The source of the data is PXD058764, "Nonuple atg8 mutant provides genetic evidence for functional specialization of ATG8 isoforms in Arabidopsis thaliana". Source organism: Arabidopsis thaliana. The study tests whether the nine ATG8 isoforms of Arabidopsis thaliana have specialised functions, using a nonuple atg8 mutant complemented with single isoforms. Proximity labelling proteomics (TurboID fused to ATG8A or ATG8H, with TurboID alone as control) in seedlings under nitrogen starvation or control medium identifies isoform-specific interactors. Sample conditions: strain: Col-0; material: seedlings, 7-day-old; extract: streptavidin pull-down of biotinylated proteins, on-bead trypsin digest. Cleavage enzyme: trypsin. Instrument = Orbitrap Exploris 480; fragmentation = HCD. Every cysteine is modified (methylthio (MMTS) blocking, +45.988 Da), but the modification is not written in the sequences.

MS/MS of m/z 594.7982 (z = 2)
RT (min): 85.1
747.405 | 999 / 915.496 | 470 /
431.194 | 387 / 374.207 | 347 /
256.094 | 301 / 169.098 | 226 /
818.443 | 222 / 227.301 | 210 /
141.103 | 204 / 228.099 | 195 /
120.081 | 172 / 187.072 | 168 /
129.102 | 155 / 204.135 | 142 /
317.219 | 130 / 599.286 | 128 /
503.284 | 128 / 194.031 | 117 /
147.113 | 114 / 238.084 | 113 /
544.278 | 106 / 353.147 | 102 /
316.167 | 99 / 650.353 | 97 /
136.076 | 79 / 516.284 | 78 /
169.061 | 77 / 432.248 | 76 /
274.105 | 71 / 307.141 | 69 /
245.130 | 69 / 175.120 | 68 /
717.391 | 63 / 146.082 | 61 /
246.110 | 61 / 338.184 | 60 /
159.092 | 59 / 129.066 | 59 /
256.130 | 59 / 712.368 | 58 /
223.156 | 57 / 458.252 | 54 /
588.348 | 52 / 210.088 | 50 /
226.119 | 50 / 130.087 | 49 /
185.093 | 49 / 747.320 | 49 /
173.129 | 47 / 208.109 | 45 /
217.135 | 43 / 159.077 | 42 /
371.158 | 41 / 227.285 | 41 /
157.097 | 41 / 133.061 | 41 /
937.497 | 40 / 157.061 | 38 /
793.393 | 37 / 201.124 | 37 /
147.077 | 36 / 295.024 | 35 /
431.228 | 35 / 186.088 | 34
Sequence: (ac)-GSSPAPFADIGK - confident, 99%
Precursor error: -0.3 ppm
Intensity explained: 73%
Protein's organism: Arabidopsis thaliana
Residues the ladder does not order: G1-S2
Explained peaks:
120.081 → immonium F
129.102 → y(1)-H2O
130.087 → y(1)-NH3
141.103 → int(PA-CO)
147.113 → y(1)
157.097 → int(SP-CO)
159.077 → a(2)
169.061 → b(2)-H2O
169.098 → int(PA)
185.093 → int(SP)
187.072 → b(2)
204.135 → y(2)
217.135 → int(PF-CO)
245.130 → int(PF)
246.110 → a(3)
256.094 → b(3)-H2O
256.130 → int(SPA)
274.105 → b(3)
316.167 → int(APF)
317.219 → y(3)
353.147 → b(4)-H2O
371.158 → b(4)
374.207 → y(7)^2
431.194 → int(PFAD)
432.248 → y(4)
458.252 → y(9)^2
503.284 → y(5)
544.278 → int(PFADI)
599.286 → int(PAPFAD)
650.353 → y(6)
747.405 → y(7)
818.443 → y(8)
915.496 → y(9)